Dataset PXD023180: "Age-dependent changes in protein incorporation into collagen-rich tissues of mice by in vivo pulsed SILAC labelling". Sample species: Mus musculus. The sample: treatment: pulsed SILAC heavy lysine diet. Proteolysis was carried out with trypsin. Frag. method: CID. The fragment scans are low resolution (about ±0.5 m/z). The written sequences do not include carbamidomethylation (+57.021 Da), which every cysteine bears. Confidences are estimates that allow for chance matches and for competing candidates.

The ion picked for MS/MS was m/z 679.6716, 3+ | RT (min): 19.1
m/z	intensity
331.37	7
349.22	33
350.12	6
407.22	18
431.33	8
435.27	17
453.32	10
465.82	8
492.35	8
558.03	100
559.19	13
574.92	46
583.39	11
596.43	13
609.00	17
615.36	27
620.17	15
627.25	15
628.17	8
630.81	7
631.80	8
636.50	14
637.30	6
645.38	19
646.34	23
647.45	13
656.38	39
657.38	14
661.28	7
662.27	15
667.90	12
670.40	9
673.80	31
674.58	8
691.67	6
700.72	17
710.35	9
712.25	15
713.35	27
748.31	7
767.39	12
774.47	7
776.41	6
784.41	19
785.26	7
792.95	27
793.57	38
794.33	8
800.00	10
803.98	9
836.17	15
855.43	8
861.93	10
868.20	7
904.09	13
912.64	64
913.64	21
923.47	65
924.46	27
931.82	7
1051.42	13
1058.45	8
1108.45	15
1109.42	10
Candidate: GRPQGPSQDSSRQPQAGQR
Confidence in the match: 99%
Modified residues: none; Elemental formula: C80H133N33O30; Precursor error: +1.6 ppm; Explained intensity: 46%; Backbone bonds with an ion: 9 of 18; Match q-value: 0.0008; From protein: Filaggrin family member 2 (Flg2, A0AAA9WWH7); Neutral mass: 2035.993 Da; Order taken from the database: G1-R2, P3-Q4, G5-Q8, S10-R12, P14-Q15, A16-G17
Fragment assignments: 431.33 (y4), 453.32 (b9-H2O^2+ or y12^3+), 558.03 (y10^2+), 609.00 (y17^3+), 615.36 (y11^2+), 627.25 (b12^2+), 656.38 (y6), 657.38 (y6 iso1), 662.27 (b7-H2O), 673.80 (p-H2O^3+), 691.67 (b13^2+), 767.39 (y7-NH3), 784.41 (y7), 785.26 (y7 iso1), 800.00 (y15^2+), 803.98 (b15^2+), 868.20 (b17^2+), 912.64 (y17^2+), 923.47 (b9), 924.46 (b9 iso1), 931.82 (b18^2+)